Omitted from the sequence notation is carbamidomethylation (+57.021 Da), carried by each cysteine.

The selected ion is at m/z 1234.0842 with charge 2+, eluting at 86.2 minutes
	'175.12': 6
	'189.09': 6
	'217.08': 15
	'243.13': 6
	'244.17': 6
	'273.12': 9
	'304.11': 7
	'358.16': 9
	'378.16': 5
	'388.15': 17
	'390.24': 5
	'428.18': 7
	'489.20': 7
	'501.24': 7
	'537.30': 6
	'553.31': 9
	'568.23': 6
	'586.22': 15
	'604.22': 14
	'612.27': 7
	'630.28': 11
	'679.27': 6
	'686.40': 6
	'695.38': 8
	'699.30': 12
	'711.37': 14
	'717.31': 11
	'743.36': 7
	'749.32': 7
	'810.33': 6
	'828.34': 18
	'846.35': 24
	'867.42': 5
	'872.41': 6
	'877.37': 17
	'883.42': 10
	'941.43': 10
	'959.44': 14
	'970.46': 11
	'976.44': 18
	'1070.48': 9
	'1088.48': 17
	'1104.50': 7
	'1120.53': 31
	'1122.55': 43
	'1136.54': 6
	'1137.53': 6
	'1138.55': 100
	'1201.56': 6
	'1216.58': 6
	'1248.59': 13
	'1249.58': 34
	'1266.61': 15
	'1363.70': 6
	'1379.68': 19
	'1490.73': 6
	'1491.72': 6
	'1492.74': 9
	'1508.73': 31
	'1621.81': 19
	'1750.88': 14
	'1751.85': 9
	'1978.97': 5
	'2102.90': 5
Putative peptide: no peptide assigned

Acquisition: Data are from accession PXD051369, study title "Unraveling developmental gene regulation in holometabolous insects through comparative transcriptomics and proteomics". In terms of species, the sample is from Bombyx mori. Experimental condition: material: whole animal; time: egg, freshly laid (white); stage: egg. Proteolytic enzyme: trypsin. The measurements used Orbitrap Exploris 480 as the mass spectrometer and HCD for fragmentation.